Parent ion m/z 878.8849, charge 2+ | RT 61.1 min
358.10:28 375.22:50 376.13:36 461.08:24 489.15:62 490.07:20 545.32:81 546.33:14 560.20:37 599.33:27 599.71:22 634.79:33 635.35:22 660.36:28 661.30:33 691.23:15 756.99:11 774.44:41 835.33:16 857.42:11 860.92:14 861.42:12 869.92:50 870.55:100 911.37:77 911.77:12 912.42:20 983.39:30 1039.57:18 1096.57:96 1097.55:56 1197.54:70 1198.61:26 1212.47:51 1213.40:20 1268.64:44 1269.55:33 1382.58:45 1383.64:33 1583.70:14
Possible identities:
1) C(+39.99)TMIATGQHNDAVAER (prob. 70%)
Measured neutral mass: 1755.755 Da
Ions assigned: b3-H2O at 358.10, y3 at 375.22, a4 at 461.08, b4 at 489.15, b4 13C at 490.07, y5 at 545.32, y5 13C at 546.33, b5 at 560.20, y11 2+ at 599.33, y12 2+ at 634.79, y6 at 660.36, b6 at 661.30, y13 2+ at 691.23, y14 2+ at 756.99, y7 at 774.44, precursor-H2O 2+ at 869.92, y8 at 911.37, b9 at 983.39, y9 at 1039.57, y10 at 1096.57, y11 at 1197.54, y11 13C at 1198.61, b11 at 1212.47, b11 13C at 1213.40, y12 at 1268.64, y12 13C at 1269.55, b13 at 1382.58, b13 13C at 1383.64

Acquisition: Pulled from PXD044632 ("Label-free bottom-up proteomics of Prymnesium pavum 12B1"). The analysed material came from Prymnesium parvum. Proteins were cut into peptides with trypsin. Mass spectrometer: Orbitrap Fusion. Fragmentation method: CID. The fragment scans are low resolution (about ±0.5 m/z).